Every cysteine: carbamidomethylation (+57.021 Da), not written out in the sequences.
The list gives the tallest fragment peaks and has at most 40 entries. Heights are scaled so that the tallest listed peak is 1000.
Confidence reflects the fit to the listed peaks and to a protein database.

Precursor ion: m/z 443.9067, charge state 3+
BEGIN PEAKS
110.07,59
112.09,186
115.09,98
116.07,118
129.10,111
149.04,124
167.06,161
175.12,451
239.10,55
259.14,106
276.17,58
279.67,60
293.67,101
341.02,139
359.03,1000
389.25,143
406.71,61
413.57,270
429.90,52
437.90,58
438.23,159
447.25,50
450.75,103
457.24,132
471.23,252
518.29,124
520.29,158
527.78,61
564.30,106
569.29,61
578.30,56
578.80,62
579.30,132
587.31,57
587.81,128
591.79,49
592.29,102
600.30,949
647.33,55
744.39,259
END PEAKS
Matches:
  ICRRPEEITR [99%]
Elemental formula: C54H96N20O17S
Precursor mass error: -0.0 ppm
Share of listed intensity explained: 54%
Bonds covered: 7 of 9
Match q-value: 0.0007
Observed mass: 1328.698 Da
Annotated peaks:
112.09 immonium R-17
175.12 y1
259.14 y2-17
276.17 y2
293.67 b4^2+
389.25 y3
406.71 b6^2+
437.90 parent-18^3+
438.23 parent-17^3+
450.75 y7^2+
471.23 b7^2+
518.29 y4
520.29 y8-17^2+
527.78 b8^2+
569.29 b4-17
578.30 b9^2+
578.80 b9^2+ isotope
600.30 y9-17^2+
647.33 y5
744.39 y6

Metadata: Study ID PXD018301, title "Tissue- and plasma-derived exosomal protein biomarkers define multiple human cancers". Species in the dataset: Homo sapiens and Mus musculus. The sample: material: exosomes from cell culture supernatant; extract: sequential ultracentrifugation, tryptic digest. The proteins had been digested by trypsin. Fragmentation: HCD.